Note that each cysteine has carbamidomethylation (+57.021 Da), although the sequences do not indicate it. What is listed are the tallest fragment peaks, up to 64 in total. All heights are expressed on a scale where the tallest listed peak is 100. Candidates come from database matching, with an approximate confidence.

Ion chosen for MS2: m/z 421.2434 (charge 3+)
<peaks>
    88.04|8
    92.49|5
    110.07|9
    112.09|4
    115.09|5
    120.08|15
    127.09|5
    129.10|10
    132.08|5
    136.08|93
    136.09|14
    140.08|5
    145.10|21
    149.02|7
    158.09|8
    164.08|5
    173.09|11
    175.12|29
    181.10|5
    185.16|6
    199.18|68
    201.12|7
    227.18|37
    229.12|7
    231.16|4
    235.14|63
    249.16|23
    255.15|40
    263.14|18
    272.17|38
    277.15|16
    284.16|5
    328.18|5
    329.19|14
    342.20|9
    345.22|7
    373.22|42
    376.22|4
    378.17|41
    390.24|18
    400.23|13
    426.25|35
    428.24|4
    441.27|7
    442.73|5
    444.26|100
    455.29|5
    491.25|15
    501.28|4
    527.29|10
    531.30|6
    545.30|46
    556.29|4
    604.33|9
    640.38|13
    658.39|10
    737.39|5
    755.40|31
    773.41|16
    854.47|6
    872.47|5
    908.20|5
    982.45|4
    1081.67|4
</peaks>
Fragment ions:
y1	175.12
y2	272.17
y3	373.22
y4	444.26
y5	545.30
y6	658.39
y7	773.41
b2	227.18
b3	390.24
b5	604.33
y1-NH3	158.09
y2-NH3	255.15
y4-H2O	426.25
y5-H2O	527.29
y6-H2O	640.38
y7-H2O	755.40
y8-H2O	854.47
a2	199.18
internal TA-CO	145.10
internal TA	173.09
internal DL-CO	201.12
internal DL	229.12
internal YV-CO	235.14
internal LY-CO	249.16
internal YV	263.14
internal LY	277.15
internal VDL	328.18
internal LYV	376.22
internal YVD	378.17
internal LYVD	491.25
imm D	88.04
imm R-NH3	112.09
imm Y	136.08
Peptide: ILYVDLTATPR
Certainty: 99%
Modifications: none; Chemical formula: C58H96N14O17; Precursor mass error: +0.5 ppm; Explained intensity: 81%; Backbone bonds with an ion: 9 of 10; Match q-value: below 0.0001; Residues whose order the peaks leave open: none

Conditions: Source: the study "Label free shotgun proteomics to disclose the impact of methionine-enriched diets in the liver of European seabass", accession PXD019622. The sample comes from Dicentrarchus labrax. The sample: material: liver; time: 85 days of feeding. Proteolysis was carried out with trypsin. The mass spectrometer was Q Exactive.